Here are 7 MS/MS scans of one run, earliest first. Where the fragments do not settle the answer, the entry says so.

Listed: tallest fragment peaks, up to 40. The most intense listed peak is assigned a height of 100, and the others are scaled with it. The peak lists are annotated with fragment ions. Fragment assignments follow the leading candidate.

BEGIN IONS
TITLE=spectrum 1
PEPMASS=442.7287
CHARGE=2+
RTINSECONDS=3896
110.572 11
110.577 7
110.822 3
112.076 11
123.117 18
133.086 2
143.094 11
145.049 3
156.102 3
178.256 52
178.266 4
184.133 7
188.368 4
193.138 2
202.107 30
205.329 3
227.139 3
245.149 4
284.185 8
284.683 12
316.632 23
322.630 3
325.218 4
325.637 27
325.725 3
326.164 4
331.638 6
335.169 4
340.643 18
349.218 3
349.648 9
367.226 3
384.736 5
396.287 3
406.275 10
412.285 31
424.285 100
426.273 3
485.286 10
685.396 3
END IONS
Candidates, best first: not identified

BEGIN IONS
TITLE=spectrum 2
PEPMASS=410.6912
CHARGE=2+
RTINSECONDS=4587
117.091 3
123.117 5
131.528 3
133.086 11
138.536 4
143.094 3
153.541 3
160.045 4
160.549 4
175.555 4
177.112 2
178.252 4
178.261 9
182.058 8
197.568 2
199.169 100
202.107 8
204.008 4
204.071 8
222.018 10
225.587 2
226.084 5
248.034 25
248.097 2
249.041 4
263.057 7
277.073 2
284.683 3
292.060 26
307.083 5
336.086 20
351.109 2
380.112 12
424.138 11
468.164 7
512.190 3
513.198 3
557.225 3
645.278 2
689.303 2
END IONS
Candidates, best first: unidentified

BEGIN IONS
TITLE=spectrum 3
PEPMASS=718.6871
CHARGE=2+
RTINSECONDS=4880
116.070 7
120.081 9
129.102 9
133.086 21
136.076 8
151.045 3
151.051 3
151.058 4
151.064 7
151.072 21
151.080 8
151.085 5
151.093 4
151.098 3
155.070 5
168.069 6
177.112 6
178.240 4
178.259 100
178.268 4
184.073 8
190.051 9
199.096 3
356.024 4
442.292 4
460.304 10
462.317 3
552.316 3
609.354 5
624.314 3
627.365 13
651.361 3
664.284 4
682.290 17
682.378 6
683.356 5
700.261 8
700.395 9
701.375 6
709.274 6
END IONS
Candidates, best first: not identified

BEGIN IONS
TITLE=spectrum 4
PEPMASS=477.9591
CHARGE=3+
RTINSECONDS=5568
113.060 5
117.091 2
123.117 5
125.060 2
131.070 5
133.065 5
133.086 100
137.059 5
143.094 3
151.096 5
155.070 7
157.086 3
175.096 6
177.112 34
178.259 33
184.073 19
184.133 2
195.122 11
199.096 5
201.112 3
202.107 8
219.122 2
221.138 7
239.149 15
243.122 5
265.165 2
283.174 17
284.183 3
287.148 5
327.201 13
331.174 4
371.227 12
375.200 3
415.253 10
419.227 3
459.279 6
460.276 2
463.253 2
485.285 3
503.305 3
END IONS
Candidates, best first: unassigned

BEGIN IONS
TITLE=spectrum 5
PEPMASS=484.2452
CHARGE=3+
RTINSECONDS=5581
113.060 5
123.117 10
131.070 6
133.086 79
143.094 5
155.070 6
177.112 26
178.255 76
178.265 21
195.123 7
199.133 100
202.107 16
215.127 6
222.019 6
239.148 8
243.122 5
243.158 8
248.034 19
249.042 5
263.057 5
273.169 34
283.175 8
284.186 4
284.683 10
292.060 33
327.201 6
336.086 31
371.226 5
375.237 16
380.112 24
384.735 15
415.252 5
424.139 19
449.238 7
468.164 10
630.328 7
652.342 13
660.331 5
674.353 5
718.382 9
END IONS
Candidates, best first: no confident match

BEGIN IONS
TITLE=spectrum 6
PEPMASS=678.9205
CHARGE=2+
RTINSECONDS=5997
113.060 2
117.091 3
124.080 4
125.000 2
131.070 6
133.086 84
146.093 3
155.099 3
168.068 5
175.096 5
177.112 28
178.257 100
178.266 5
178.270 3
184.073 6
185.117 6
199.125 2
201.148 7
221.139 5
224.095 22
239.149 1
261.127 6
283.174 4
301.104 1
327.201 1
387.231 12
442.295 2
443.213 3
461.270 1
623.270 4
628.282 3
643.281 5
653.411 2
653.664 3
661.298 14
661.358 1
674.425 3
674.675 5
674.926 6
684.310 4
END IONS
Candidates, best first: unassigned

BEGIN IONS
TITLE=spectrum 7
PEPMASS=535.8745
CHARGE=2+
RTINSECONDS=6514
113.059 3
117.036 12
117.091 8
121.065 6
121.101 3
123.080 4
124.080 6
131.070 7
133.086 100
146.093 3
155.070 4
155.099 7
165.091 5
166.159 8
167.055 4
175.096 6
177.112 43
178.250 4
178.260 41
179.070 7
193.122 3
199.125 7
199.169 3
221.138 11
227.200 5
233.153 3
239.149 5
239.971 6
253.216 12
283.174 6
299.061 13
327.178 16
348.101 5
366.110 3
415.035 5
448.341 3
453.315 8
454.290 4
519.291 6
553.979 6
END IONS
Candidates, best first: none found

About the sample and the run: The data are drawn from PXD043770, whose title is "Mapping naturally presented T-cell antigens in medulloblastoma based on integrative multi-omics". This sample is of Homo sapiens origin. Sample details: material: brain tumor tissue; clinical group: medulloblastoma; extract: HLA class II immunoprecipitation (Tü39 and L243). Digestion: none; peptides measured without protease treatment. These are HCD spectra acquired on Orbitrap Fusion Lumos.